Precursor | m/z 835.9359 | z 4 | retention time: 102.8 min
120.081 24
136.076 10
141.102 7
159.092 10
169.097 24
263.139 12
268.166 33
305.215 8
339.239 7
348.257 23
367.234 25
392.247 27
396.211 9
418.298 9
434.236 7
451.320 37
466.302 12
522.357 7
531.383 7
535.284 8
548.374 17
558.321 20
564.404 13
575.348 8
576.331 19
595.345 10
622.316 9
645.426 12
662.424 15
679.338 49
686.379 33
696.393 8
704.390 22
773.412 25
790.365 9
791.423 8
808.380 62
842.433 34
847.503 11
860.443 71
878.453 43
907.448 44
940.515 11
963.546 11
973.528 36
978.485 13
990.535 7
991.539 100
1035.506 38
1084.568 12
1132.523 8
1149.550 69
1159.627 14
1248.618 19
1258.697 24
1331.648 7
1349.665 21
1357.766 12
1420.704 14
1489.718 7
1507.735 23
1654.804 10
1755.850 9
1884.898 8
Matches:
  (tmtpro)-SPSQSSLPAVVVETFSATVNGAVEGSTTTGR, 0.99
PTMs: a TMTpro tag on the N-terminus
Error: +0.8 ppm
Explained intensity: 79%
Backbone bonds with an ion: 25 of 30
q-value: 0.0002
From protein: Myc box-dependent-interacting protein 1 (Bin1, A0A8I5Y9B3)
Species: Rattus norvegicus
Neutral mass: 3339.714 Da
Stretches of unproven order: P2-S3, P8-A9, T28-R31
Ion assignments: 434.236 (y4) | 535.284 (y5) | 622.316 (y6) | 679.338 (y7) | 808.380 (y8) | 907.448 (y9) | 978.485 (y10) | 1035.506 (y11) | 1149.550 (y12) | 1248.618 (y13) | 1349.665 (y14) | 1420.704 (y15) | 1507.735 (y16) | 1654.804 (y17) | 1755.850 (y18) | 1884.898 (y19) | 392.247 (b1) | 576.331 (b3) | 704.390 (b4) | 791.423 (b5) | 878.453 (b6) | 991.539 (b7) | 1159.627 (b9) | 1258.697 (b10) | 1357.766 (b11) | 790.365 (y8-H2O) | 1132.523 (y12-NH3) | 1331.648 (y14-H2O) | 1489.718 (y16-H2O) | 558.321 (b3-H2O) | 686.379 (b4-H2O) | 773.412 (b5-H2O) | 860.443 (b6-H2O) | 973.528 (b7-H2O) | 963.546 (a7) | 141.102 (internal-PA-CO) | 169.097 (internal-PA) | 268.166 (internal-PAV) | 367.234 (internal-PAVV) | 466.302 (internal-PAVVV) | 595.345 (internal-PAVVVE) | 120.081 (Imm-F) | 305.215 (tag ion)

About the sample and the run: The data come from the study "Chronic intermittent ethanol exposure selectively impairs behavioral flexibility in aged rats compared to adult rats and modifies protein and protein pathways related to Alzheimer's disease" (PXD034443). Material from Rattus norvegicus was analysed. Conditions of this sample: material: hippocampus; time: aged (70 weeks old at start); tmt mix: ethanol gavage and water gavage rats; fraction: 11. Peptides were generated by digestion with trypsin. Instrument used: Q Exactive HF.